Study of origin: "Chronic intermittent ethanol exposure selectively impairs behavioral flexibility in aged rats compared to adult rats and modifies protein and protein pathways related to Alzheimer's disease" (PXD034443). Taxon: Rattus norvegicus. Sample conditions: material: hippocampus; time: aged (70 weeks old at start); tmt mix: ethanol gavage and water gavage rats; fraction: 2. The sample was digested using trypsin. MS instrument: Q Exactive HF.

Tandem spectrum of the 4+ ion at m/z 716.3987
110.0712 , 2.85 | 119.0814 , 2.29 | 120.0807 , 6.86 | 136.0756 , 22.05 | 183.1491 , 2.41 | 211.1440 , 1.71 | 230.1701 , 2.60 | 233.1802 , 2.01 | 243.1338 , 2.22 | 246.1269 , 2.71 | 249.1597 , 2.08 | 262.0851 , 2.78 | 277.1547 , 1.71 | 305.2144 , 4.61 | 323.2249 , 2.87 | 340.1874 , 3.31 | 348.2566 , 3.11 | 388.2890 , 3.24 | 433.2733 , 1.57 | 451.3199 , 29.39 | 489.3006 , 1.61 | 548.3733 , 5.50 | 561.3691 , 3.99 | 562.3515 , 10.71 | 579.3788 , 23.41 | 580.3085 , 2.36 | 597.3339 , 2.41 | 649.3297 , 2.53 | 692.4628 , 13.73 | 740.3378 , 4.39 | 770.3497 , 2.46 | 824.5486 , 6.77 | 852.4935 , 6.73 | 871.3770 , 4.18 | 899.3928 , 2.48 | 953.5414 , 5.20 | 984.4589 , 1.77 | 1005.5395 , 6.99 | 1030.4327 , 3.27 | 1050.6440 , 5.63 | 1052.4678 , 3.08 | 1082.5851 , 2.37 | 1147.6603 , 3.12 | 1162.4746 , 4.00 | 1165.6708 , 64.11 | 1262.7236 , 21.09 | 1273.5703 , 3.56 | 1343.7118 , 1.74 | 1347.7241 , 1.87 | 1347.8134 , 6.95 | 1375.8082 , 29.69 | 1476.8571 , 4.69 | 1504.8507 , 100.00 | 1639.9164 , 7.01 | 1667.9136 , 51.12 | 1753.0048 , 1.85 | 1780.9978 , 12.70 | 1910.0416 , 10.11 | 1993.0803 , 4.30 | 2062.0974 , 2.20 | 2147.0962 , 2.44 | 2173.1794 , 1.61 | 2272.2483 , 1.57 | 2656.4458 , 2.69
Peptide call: (tmtpro)-SK(tmtpro)PEDPIEYLETC(cam)LQK(tmtpro)
Match probability: 0.99
Other candidates: none
Calculated mass: 2861.5666 Da
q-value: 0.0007
Source protein: Adenylate kinase 5 (Ak5, A0A8I6GL77)
Location: 85-100
Organism: Rattus norvegicus
Measured neutral mass: 2861.566 Da
Cleavage: one end was not made by the enzyme
Matched peaks: b8+ = 1504.8507, b5+ = 1165.6708, b9+ = 1667.9136, b7+ = 1375.8082, y1+ = 451.3199, y2+ = 579.3788, imm(Y) = 136.0756, b6+ = 1262.7236, y3+ = 692.4628, b10+ = 1780.9978, y2-NH3+ = 562.3515, b11+ = 1910.0416, a9+ = 1639.9164, a7+ = 1347.8134, b2+ = 824.5486, y4+ = 852.4935, b4+ = 1050.6440, y5+ = 953.5414, a8+ = 1476.8571, whole tag = 305.2144, b12-H2O+ = 1993.0803, y2-H2O+ = 561.3691, int(PIE) = 340.1874, b5-H2O+ = 1147.6603, int(TC(cam)) = 262.0851, int(PI-CO) = 183.1491, y6+ = 1082.5851, int(IE) = 243.1338, int(YL-CO) = 249.1597, a10+ = 1753.0048, int(PI) = 211.1440, int(YL) = 277.1547